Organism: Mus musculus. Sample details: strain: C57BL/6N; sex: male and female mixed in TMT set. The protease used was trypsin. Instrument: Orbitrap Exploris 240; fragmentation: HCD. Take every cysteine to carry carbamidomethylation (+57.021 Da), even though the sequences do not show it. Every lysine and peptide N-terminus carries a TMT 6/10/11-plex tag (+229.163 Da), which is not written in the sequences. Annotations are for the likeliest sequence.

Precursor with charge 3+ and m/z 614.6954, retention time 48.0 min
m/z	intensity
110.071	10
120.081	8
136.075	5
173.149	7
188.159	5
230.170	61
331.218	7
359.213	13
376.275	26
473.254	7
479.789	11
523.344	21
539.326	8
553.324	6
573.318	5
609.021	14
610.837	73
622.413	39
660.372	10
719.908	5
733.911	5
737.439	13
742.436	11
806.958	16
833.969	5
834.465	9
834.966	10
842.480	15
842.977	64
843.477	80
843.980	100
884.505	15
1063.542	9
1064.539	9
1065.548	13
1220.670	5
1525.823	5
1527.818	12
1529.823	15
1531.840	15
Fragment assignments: 120.081 [immonium F], 230.170 [cleaved tag], 331.218 [a1], 359.213 [b1], 376.275 [y1], 473.254 [b2], 479.789 [b4++], 523.344 [y2], 553.324 [b5++], 573.318 [a3], 609.021 [precursor-NH3+++], 610.837 [b6++], 622.413 [y3], 660.372 [b7++], 733.911 [b8++], 737.439 [y4], 742.436 [y8++], 884.505 [y5], 1220.670 [b6]
Ranking:
1. ENQKFDVFK [99%]
Calculated monoisotopic mass: 1841.0656 Da; Mass error: -0.7 ppm; Backbone bonds with an ion: 7 of 8; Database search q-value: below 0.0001; From protein: Cystatin-B (Cstb, Q62426); Taxon: Mus musculus; Neutral mass: 1841.064 Da; Order taken from the database: Q3-K4